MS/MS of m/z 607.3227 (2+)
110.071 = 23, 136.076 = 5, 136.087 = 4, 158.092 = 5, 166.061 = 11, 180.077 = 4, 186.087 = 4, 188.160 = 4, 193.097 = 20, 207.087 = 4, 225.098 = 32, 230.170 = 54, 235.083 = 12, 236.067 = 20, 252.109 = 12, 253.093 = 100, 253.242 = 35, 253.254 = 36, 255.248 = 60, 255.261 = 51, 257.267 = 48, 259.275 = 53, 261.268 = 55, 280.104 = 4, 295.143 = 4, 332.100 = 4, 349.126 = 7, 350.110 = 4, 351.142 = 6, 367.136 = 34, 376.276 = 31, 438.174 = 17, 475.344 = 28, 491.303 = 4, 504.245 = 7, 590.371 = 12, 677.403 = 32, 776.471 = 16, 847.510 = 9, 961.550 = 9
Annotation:
m/z 376.276: y1
m/z 475.344: y2
m/z 590.371: y3
m/z 677.403: y4
m/z 776.471: y5
m/z 847.510: y6
m/z 961.550: y7
m/z 253.093: b2
m/z 367.136: b3
m/z 438.174: b4
m/z 235.083: b2-H2O
m/z 349.126: b3-H2O
m/z 350.110: b3-NH3
m/z 225.098: a2
m/z 158.092: int NA-CO
m/z 186.087: int NA
m/z 252.109: int HN
m/z 110.071: immonium H
m/z 230.170: intact tag
Match: DHNAVSDVK[TMT6plex] (near certain, 99%)
Mods: a TMT 6/10/11-plex tag on K9 | Elemental formula: C48[13C]4H85N14[15N]O18 | Monoisotopic mass: 1212.6302 Da | Error: +0.6 ppm | Intensity explained: 50% | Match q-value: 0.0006

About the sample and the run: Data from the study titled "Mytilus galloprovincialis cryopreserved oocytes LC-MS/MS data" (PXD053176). Organism(s): Mytilus galloprovincialis. Sample details: material: oocytes; multiplexed conditions: seawater control, DMSO 1.5 M, ethylene glycol 1.5 M, each cryoprotectant with flash freezing or monitored slow freezing; fraction: 1. Protease for the digest: trypsin. Source instrument: LTQ Orbitrap Elite.